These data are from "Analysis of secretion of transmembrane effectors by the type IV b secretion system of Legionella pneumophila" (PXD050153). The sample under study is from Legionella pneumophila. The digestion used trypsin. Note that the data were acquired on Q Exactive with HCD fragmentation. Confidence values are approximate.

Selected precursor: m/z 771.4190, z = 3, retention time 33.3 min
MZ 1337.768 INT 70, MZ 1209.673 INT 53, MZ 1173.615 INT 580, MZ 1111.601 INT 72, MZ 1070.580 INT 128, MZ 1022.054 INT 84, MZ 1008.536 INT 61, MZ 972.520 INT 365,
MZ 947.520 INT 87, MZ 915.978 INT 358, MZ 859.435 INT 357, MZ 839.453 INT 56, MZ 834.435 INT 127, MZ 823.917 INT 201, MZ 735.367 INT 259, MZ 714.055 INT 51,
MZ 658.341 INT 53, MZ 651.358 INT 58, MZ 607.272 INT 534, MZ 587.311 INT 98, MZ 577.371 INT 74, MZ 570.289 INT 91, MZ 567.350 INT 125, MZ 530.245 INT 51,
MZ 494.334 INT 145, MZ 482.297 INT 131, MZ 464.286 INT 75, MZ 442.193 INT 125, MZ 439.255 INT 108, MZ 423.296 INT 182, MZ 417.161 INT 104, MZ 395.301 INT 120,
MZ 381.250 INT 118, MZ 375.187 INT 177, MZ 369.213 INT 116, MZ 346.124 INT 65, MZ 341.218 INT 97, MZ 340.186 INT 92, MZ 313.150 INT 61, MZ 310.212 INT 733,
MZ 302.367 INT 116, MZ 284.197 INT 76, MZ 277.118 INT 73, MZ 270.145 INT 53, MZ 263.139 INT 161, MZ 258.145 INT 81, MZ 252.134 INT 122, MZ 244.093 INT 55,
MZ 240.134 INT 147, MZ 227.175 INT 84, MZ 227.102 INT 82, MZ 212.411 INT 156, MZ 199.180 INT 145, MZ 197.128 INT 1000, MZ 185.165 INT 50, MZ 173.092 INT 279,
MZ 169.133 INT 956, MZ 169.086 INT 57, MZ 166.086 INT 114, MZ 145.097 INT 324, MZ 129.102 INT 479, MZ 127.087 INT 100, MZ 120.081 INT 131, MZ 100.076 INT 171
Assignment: ATPVLIASEEKPEIVKPTNEF - 99%
PTMs: none | Chemical formula: C105H170N24O34 | Calculated monoisotopic mass: 2311.2311 Da | Error: +1.7 ppm | Intensity explained: 80% | Backbone bonds with an ion: 13 of 20 | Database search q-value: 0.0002 | Source protein: DNA translocase FtsK (JBJ86_14875, A0A129WBF9) | Organism: Legionella pneumophila | Observed mass: 2311.235 Da | Termini: one end was not made by the enzyme | Order not fixed by the main ion series: A1-T2, S8-E10, P12-E13, P17-E20
Labelled peaks:
120.081 → imm(F)
145.097 → a2
166.086 → y1
169.133 → internal PV-CO
173.092 → b2
197.128 → internal PV
199.180 → internal LI-CO
227.102 → internal PE
227.175 → internal LI
240.134 → internal EK-H2O
244.093 → internal NE
252.134 → b3-H2O
258.145 → internal EK
270.145 → b3
277.118 → y2-H2O
310.212 → internal PVL
313.150 → internal PTN
340.186 → internal PEI
341.218 → a4
346.124 → internal SEE
369.213 → b4
417.161 → internal ASEE
423.296 → internal PVLI
439.255 → internal PEIV
442.193 → internal PTNE
464.286 → b5-H2O
482.297 → b5
494.334 → internal PVLIA
567.350 → internal PEIVK
577.371 → b6-H2O
587.311 → y10²⁺
607.272 → y5
651.358 → y11²⁺
714.055 → y19³⁺
735.367 → y6
823.917 → y14²⁺
834.435 → y7
859.435 → y15²⁺
915.978 → y16²⁺
947.520 → y8
972.520 → y17²⁺
1022.054 → y18²⁺
1070.580 → y19²⁺
1173.615 → y10